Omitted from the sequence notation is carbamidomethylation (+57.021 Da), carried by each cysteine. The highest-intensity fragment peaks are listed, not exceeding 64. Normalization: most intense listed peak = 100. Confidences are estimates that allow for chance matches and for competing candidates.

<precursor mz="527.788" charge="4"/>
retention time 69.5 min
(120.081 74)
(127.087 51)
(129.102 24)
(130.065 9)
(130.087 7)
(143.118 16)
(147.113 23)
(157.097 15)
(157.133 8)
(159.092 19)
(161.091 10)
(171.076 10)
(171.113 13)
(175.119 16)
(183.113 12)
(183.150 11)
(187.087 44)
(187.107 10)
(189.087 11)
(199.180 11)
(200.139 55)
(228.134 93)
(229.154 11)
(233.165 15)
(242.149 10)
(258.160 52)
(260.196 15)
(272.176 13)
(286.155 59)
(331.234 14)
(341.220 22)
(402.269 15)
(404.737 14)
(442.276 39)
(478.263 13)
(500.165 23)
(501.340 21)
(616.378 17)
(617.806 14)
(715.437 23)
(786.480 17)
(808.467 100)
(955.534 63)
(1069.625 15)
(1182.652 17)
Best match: TSADSGKLFGSVTAADVVAAIK
Confidence in the match: 90%
Alternative assignments: none in contention
Formula: C92H154N24O32
Calculated mass: 2107.1161 Da
Observed mass: 2107.123 Da
Peak assignments: immonium F at 120.081, y1-H2O at 129.102, y1-NH3 at 130.087, y1 at 147.113, a2 at 161.091, b2-H2O at 171.076, b2 at 189.087, int. VAA at 242.149, y2 at 260.196, y3 at 331.234, int. VVAA at 341.220, y4 at 402.269, y5 at 501.340, b13-NH3^2 at 617.806, y7 at 715.437, y8 at 786.480

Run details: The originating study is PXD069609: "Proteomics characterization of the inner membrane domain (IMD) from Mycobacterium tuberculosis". The sample derives from Mycobacterium tuberculosis TBR27. Experimental condition: material: inner membrane domain fraction; medium: Middlebrook 7H9 with OADC. Protease: trypsin. For these measurements the instrument was Q Exactive.